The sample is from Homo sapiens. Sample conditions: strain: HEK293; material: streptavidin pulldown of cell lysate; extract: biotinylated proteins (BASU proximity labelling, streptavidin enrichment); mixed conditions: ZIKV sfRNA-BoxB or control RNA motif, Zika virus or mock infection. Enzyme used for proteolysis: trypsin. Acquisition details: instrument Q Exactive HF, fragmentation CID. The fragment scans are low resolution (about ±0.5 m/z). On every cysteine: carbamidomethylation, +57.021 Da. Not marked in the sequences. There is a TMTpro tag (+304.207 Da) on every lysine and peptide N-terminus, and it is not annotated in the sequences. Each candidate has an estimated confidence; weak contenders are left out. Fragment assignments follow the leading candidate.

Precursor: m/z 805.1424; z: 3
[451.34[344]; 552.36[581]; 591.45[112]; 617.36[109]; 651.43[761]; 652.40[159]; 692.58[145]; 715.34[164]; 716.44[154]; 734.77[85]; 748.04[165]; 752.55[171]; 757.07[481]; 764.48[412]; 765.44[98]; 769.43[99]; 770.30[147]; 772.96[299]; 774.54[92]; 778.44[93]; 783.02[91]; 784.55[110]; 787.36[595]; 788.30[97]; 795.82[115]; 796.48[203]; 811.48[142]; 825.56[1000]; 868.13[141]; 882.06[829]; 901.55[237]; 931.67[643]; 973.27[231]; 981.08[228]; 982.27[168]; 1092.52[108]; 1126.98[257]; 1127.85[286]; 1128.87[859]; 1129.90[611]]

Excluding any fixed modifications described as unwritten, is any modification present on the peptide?
Nope.

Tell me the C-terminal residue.
K (lysine).

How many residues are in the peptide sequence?
Length: 13 residues.

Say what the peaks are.
mz,ion
451.34,y1 +K
552.36,y2 +T
651.43,y3 +V
764.48,y4 +L
901.55,y5 +H
617.36,y8++ +TTE
795.82,y11++ +VEE
591.45,b5++
692.58,b7++ +TT
757.07,b8++ +E
825.56,b9++ +H
882.06,b10++ +L
931.67,b11++ +V
748.04,b8-H2O++
973.27,b12-H2O++
796.48,a2
652.40,y3 13C
765.44,y4 13C

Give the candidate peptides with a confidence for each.
SKVEETTEHLVTK
Assignment confidence: high

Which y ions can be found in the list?
y1, y2, y3, y4, y5, y8 and y11.

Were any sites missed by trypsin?
1 found, after K2.